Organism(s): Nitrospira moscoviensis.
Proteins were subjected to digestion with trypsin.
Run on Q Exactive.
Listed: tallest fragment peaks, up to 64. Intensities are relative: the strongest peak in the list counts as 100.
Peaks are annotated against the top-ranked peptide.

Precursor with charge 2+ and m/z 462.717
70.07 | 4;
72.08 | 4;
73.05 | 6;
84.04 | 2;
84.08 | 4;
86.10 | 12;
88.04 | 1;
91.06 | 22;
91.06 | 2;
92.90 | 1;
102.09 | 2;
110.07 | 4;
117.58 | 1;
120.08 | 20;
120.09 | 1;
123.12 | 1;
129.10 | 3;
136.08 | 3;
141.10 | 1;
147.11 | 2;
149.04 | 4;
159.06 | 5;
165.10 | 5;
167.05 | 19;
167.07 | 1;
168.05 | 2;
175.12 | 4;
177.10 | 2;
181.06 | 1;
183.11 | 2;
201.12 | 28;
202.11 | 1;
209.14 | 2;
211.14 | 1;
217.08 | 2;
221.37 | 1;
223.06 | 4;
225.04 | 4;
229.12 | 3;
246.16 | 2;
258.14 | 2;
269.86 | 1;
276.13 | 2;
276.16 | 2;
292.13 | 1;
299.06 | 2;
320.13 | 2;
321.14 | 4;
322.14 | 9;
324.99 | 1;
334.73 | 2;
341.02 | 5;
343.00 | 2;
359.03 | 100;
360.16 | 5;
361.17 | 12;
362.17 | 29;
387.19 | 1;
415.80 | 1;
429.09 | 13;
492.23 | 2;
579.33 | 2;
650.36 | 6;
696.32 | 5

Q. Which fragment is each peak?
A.
- 84.04: immonium E-H2O
- 84.08: immonium K-NH3
- 86.10: immonium L/I
- 88.04: a1
- 120.08: immonium F
- 129.10: y1-H2O
- 147.11: y1
- 201.12: a2
- 229.12: b2
- 258.14: a3
- 276.16: y2
- 387.19: y3-H2O
- 492.23: y4
- 696.32: y6

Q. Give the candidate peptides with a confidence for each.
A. DLGFSEEK
Posterior probability: 0.98

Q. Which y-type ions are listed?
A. y1, y2, y4 and y6.

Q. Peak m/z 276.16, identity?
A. m/z 276.16, ion y2, the last 2 residues (EK), charge 1+.